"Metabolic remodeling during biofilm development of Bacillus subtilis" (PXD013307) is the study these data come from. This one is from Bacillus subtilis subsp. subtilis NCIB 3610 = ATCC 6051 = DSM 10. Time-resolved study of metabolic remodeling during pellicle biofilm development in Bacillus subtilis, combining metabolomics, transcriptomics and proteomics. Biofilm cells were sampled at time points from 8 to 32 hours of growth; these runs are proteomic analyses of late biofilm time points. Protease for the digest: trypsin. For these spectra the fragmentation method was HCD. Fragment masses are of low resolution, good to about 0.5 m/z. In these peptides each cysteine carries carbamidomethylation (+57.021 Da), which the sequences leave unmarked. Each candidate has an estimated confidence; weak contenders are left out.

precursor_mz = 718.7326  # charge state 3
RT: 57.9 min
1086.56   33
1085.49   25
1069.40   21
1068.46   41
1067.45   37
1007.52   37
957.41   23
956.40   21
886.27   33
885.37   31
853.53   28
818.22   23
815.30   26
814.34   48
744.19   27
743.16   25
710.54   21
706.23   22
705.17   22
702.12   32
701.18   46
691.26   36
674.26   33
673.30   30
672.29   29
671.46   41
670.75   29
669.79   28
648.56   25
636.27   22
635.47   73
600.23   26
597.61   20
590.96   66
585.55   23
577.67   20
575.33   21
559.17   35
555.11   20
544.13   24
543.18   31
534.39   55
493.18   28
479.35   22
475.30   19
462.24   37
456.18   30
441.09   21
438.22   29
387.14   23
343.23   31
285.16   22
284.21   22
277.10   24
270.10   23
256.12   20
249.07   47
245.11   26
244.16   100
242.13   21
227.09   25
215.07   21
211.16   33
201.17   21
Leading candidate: IGVTGGSQGGGLTIAAAALSDIPK
Confidence in the match: fairly confident
Modifications: none; Formula: C93H160N26O32; Theoretical neutral mass: 2153.1692 Da; Taxon: Bacillus subtilis; Precursor neutral mass: 2153.176 Da; Order not shown by the fragments: I1-V3, T4-L12, A16-L19, S20-I22, P23-K24
Explained peaks:
mz,ion
242.13,a3
244.16,y2
270.10,b3
493.18,b12^2
534.39,b13-18^2
543.18,b13^2
559.17,y5
590.96,b14-18^2
600.23,b14^2
635.47,b15^2
670.75,y14^2 or b16^2
814.34,y8 or b10
885.37,y9
956.40,y10
1085.49,b13